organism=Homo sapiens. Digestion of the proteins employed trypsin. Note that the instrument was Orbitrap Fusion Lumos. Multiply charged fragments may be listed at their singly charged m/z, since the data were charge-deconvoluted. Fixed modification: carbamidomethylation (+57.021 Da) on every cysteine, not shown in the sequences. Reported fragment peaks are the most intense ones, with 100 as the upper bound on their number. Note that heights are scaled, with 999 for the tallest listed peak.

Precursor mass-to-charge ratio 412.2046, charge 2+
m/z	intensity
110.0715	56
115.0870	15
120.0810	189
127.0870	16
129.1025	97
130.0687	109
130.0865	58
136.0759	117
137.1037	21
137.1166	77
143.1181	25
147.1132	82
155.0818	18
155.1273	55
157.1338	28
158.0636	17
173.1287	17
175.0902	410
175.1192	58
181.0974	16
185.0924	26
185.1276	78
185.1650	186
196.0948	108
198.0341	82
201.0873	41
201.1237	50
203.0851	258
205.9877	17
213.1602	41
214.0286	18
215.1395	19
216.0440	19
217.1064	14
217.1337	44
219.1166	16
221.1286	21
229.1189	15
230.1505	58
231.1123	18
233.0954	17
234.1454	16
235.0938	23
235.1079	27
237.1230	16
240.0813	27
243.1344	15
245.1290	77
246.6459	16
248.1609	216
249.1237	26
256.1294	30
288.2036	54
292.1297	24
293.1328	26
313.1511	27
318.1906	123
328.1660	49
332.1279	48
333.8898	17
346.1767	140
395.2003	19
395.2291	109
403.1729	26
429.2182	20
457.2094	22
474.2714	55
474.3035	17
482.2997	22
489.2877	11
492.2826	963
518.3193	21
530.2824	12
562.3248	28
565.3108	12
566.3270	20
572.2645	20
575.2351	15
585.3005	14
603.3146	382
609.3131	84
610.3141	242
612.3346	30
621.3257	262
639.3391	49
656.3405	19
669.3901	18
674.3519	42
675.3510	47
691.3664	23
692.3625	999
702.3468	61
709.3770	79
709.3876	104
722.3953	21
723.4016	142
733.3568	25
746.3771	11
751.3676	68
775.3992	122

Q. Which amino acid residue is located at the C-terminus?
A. K = lysine.

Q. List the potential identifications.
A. MAEPFTK (very high, 99%)

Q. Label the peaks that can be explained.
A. {"147.1132": "y1", "248.1609": "y2", "395.2291": "y3", "492.2826": "y4", "246.6459": "y4^2", "621.3257": "y5", "692.3625": "y6", "203.0851": "b2", "332.1279": "b3", "129.1025": "y1-18", "130.0865": "y1-17", "230.1505": "y2-18", "474.2714": "y4-18", "603.3146": "y5-18", "674.3519": "y6-18", "175.0902": "a2", "201.0873": "int(AE)", "217.1337": "int(PF-28)", "221.1286": "int(FT-28)", "231.1123": "int(FT-18)", "245.1290": "int(PF)", "249.1237": "int(FT)", "328.1660": "int(PFT-18)", "346.1767": "int(PFT)", "120.0810": "immonium F"}

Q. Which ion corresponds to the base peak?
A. The peak at m/z 692.3625 is the ion y6, which here means the last 6 residues (AEPFTK), charge 1+.